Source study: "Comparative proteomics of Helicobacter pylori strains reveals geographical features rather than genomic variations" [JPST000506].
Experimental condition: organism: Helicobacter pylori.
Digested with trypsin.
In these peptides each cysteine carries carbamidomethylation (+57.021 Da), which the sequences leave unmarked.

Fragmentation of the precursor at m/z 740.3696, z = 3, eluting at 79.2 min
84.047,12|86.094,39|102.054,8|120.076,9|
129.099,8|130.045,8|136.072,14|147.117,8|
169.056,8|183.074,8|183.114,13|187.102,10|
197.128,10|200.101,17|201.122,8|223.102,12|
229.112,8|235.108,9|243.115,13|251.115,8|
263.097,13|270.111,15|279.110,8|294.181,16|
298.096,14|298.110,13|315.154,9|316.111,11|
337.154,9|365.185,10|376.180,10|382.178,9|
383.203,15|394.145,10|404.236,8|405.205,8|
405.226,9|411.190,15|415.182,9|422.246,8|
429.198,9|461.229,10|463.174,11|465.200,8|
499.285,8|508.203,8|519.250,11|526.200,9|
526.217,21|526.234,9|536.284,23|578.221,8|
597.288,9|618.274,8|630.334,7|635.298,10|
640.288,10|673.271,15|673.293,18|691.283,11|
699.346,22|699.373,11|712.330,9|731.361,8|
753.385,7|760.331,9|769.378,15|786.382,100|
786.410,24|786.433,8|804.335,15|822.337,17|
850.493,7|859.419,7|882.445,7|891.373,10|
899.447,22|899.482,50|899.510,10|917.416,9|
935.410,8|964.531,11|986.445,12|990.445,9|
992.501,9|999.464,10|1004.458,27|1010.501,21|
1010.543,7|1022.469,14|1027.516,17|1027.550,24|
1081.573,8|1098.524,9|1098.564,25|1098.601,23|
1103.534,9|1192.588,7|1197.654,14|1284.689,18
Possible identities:
  EGEIDFMLSVAQISYNQFK - 99%
Monoisotopic mass: 2218.0616 Da | Mass error: +11.4 ppm | Intensity explained: 40% | Backbone bonds with an ion: 14 of 18 | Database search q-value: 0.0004 | Observed mass: 2218.087 Da | Residues whose order the peaks leave open: E1-E3, D5-F6, F18-K19
Interpreted peaks:
ion	m/z
imm(L/I)	86.094
a1	102.054
y2	294.181
b3	316.111
internal DFM	394.145
b4-H2O	411.190
internal GEID	415.182
y3	422.246
b4	429.198
y4-NH3	519.250
b5-H2O	526.217
y4	536.284
b6-H2O	673.293
b6	691.283
y5	699.346
y12^2	699.373
y6	786.382
b7-H2O	804.335
b7	822.337
y7-NH3	882.445
y7	899.447
b8-H2O	917.416
b8	935.410
b9-H2O	1004.458
y8-NH3	1010.501
b9	1022.469
y8	1027.516
y9	1098.564